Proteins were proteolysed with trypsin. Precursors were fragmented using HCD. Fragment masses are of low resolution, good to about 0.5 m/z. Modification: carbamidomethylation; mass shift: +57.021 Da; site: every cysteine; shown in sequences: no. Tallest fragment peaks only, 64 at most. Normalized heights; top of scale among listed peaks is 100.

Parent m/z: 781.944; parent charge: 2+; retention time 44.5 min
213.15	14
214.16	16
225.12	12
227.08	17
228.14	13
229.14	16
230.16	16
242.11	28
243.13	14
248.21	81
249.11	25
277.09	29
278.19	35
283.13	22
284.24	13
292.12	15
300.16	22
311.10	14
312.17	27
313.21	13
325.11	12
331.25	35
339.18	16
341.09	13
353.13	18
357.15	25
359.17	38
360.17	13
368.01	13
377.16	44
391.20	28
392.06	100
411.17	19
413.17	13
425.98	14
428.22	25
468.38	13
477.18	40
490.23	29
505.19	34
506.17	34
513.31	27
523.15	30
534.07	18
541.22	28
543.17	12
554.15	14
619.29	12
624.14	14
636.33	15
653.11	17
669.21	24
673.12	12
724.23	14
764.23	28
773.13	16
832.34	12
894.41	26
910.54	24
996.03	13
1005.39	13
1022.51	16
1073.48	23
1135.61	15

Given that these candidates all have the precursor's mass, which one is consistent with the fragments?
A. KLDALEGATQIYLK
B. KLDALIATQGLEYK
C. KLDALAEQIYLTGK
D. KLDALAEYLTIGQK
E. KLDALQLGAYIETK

KLDALQLGAYIETK, labeled E. Ion matches (b and y): 6 for A, 7 for B, 6 for C, 6 for D and 17 for E.

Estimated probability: 0.99
Matched peaks:
214.16 a2
225.12 b2-NH3
242.11 b2
248.21 y2
339.18 b3-H2O
357.15 b3
359.17 y3-H2O
360.17 y3-H2O+i
377.16 y3
391.20 y7²⁺
411.17 b4-NH3
428.22 b4
490.23 y4
513.31 a5
541.22 b5
669.21 b6
724.23 y6
773.13 p-H2O²⁺
894.41 y8
910.54 b9
1022.51 y9
1073.48 b10
1135.61 y10